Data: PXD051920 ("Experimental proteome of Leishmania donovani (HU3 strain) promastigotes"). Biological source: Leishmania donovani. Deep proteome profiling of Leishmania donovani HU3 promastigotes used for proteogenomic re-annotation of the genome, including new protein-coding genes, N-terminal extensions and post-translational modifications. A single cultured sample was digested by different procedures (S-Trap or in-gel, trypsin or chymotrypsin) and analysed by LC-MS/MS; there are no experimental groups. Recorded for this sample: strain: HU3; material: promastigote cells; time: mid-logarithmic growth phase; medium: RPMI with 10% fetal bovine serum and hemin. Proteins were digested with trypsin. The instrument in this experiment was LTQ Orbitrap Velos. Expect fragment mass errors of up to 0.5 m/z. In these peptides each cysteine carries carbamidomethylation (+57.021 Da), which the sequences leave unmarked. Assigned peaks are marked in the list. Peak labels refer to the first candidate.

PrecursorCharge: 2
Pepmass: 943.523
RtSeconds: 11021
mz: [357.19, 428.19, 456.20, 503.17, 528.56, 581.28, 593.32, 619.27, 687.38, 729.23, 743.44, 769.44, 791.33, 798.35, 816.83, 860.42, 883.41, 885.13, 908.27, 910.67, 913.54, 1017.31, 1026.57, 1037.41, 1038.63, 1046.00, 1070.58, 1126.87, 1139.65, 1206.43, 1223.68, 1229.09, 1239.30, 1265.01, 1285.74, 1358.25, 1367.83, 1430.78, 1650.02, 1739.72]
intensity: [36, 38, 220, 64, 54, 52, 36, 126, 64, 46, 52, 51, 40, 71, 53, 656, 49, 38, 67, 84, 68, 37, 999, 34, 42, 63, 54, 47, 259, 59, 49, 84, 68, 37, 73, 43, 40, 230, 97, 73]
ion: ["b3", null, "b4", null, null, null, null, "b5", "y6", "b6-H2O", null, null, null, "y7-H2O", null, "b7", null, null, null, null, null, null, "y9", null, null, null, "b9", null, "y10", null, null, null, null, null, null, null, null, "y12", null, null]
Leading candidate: (ac)-SINVYQLPIEQLEGLK (99%)
Modified residues: acetylation on the N-terminus
Chemical formula: C86H140N20O27
Calculated monoisotopic mass: 1885.0197 Da
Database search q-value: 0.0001
Measured neutral mass: 1885.031 Da
Residues whose order the peaks leave open: S1-N3, P8-I9, Q11-K16